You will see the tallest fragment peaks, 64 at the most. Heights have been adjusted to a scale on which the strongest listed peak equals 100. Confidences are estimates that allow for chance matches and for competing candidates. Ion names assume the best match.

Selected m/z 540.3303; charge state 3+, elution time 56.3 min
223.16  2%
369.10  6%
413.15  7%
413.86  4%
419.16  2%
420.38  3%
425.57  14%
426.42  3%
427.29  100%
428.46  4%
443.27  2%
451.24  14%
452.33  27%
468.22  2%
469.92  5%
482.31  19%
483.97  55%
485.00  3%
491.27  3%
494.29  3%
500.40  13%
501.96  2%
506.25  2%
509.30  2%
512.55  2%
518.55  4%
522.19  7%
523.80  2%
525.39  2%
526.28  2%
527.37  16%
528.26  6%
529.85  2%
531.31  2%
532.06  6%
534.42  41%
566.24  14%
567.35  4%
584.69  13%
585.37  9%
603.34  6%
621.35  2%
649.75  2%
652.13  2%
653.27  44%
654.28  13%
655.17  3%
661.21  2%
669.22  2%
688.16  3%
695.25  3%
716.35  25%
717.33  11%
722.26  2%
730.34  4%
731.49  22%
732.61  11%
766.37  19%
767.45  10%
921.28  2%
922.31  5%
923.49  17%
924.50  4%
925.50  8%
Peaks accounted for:
m/z 451.24: y1 +K[+304.2071]
m/z 566.24: y2 +D
m/z 653.27: y3 +S
m/z 766.37: y4 +L
m/z 452.33: y5^2 +H
m/z 603.34: b3 +[+304.2071]-LNA
m/z 716.35: b4 +L
m/z 427.29: b5^2 +H
m/z 483.97: b6^2 +L
m/z 527.37: b7^2 +S
m/z 584.69: b8^2 +D
m/z 534.42: precursor-H2O^3
m/z 567.35: y2 isotope
m/z 654.28: y3 isotope
m/z 717.33: b4 isotope
m/z 767.45: y4 isotope
Leading candidate: [+304.2071]-LNALHLSDK[+304.2071]
Probability: 0.99
Elemental formula: C60[13C]14H125N15[15N]4O20
Calculated monoisotopic mass: 1617.9699 Da
Precursor mass error: -0.5 ppm
Explained intensity: 64%
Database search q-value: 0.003
Protein's organism: Homo sapiens
Precursor neutral mass: 1617.969 Da

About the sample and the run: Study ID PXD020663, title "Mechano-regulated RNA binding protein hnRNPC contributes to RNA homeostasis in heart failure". organism=Homo sapiens. Protein digestion was performed with trypsin. MS/MS on Orbitrap Fusion Lumos, fragmentation by CID. Low-resolution MS/MS; allow 0.5 m/z on fragment masses.